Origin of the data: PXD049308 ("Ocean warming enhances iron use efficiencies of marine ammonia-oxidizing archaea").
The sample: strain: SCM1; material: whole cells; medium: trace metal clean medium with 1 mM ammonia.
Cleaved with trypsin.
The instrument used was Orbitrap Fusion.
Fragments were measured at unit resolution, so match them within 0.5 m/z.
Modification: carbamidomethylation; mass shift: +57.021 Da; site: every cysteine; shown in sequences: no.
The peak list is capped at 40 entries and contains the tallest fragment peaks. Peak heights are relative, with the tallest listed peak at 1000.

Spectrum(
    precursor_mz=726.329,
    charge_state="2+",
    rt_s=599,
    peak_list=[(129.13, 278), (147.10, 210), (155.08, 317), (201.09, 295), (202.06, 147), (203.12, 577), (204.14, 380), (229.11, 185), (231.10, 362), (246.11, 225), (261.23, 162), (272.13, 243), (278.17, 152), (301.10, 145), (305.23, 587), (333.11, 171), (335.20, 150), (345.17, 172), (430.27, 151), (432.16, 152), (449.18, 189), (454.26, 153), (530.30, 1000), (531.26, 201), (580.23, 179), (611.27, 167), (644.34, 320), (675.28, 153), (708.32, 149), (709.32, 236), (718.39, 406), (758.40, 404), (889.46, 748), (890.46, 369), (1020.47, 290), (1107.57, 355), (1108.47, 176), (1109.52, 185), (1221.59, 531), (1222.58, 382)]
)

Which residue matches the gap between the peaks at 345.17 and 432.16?
The residue mass of serine (S) is 87.03, which matches the gap of 86.99.

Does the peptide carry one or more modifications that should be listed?
Negative.

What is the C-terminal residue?
Lysine, i.e. K.

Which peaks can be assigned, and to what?
147.10: y(1) +K
305.23: y(3) +TG
530.30: y(5) +PQ
644.34: y(6) +N
758.40: y(7) +N
889.46: y(8) +M
1020.47: y(9) +M
1107.57: y(10) +S
1221.59: y(11) +N
611.27: y(11)^2
231.10: b(2) +VM
345.17: b(3) +N
432.16: b(4) +S
129.13: y(1)-18
203.12: a(2)
531.26: y(5)+i
890.46: y(8)+i
1108.47: y(10)+i
1222.58: y(11)+i

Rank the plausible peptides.
VMNSMMNNPQTGK
Chance of being right: 99%

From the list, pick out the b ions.
b2, b3 and b4.

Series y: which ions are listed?
y1, y3, y5, y6, y7, y8, y9, y10 and y11.

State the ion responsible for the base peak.
Peak m/z 530.30 -> y(5): the last 5 residues (PQTGK), charge 1+.